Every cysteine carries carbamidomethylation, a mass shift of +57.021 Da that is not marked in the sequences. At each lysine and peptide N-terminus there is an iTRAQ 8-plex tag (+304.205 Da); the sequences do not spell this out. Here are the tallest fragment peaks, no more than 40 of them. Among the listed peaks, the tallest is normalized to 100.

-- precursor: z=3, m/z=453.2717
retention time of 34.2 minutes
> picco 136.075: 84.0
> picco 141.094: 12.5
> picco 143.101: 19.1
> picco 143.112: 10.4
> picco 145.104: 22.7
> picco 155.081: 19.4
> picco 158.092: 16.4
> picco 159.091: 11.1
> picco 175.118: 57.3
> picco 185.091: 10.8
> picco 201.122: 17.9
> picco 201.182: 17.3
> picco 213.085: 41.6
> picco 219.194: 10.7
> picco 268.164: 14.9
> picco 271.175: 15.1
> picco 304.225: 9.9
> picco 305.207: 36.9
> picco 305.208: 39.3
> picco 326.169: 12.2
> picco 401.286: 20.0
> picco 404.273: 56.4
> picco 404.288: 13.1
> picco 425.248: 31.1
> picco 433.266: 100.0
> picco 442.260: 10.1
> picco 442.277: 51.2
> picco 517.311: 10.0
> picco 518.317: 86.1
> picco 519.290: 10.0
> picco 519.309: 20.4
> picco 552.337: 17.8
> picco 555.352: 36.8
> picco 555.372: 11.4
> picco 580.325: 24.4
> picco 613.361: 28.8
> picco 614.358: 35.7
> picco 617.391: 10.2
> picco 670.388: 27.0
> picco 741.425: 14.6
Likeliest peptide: VNVADLPGLR, 99%
Modified residues: only the fixed ones | Theoretical neutral mass: 1356.8032 Da | Precursor error: -7.3 ppm
Labelled peaks: 158.09 = y1-NH3 | 175.12 = y1 | 268.16 = int. LPG | 271.18 = y2-NH3 | 326.17 = int. DLP | 404.29 = b1 | 425.25 = y4-NH3 | 442.28 = y4 | 518.32 = b2 | 555.35 = y5 | 617.39 = b3 | 670.39 = y6 | 741.43 = y7

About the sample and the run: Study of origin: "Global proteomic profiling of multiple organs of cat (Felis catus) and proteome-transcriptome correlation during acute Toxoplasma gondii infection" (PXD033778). In terms of species, the sample is from Felis catus. Sample conditions: time: 7 days post-infection. The protease here was trypsin. Analysis was carried out on TripleTOF 5600.